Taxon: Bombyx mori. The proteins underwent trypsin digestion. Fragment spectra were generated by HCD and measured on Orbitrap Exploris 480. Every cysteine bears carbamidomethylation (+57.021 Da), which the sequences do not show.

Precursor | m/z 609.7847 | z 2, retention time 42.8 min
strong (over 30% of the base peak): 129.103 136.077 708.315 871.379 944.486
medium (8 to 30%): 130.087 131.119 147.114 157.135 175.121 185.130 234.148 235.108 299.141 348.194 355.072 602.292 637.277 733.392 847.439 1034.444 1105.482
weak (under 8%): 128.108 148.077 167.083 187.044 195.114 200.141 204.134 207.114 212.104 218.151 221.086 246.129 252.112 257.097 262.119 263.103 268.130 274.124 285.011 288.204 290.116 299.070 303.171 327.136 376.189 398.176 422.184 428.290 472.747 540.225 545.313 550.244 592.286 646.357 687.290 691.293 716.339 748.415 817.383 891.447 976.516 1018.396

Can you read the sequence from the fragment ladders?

Taking the precursor at m/z 609.7847 with its charge of 2+, we get a neutral mass of 1217.555 Da.

y series, read from the C-terminus, starting from water plus a proton (19.018):
y1 175.121: +156.103 = R
y3 422.184: +247.063 = a gap that fits C(+57.02) + S (order open)
y4 550.244: +128.060 = Q
y5 637.277: +87.033 = S
y6 708.315: +71.038 = A
y7 871.379: +163.064 = Y
y8 1034.444: +163.065 = Y
y9 1105.482: +71.038 = A
Intact peptide (MH+) less the final y ion: 113.08 = L/I

Reading the b ions from the N-terminus, with a proton (1.007) as the start:
b2 185.130: +184.123 = a gap that fits A + L/I (order open)
b3 348.194: +163.064 = Y

Combined: LAYYASQ<247.063>R. These steps give only the mass of each gap. L is written for L/I.

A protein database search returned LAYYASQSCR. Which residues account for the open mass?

247.063 = SC(cam) (calculated 247.063)
The whole peptide comes to 1217.550 Da, against 1217.555 measured.

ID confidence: secure
Peak labels: 136.08 (Y immonium), 157.14 (a2), 175.12 (y1), 185.13 (b2), 207.11 (int. AY-CO), 235.11 (int. AY), 299.14 (int. YY-CO), 327.14 (int. YY), 348.19 (b3), 398.18 (int. AYY), 422.18 (y3), 550.24 (y4), 637.28 (y5), 691.29 (y6-NH3), 708.32 (y6), 871.38 (y7), 1034.44 (y8), 1105.48 (y9)